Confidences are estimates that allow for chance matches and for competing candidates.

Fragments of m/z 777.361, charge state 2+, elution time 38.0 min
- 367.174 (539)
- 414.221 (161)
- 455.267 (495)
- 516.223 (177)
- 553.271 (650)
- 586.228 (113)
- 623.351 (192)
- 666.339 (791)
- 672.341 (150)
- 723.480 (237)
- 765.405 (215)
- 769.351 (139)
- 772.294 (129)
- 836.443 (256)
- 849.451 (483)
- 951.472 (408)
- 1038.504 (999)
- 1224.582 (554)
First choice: NTNWSDAVLWNPH, very high
Modifications: none | Calculated monoisotopic mass: 1552.7059 Da | Bonds covered: 7 of 12 | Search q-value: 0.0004 | Measured neutral mass: 1552.707 Da | Termini: one end was not made by the enzyme
Assignments: 1038.504 [y9+] | 666.339 [y5+] | 1224.582 [y10+] | 367.174 [y3+] | 951.472 [y8+] | 836.443 [y7+] | 765.405 [y6+] | 516.223 [b4+] | 772.294 [b7-NH3+] | 586.228 [b5-NH3+]

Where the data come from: Sample organism: Arabidopsis thaliana. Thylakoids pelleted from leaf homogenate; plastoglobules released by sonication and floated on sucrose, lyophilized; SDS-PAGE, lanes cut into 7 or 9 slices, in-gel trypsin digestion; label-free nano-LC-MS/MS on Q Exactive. Recorded for this sample: strain: Col-0; time: 2.5 weeks growth; medium: soil, 16 hour photoperiod. The proteins were cleaved with trypsin. Measurements were performed with Q Exactive as the instrument.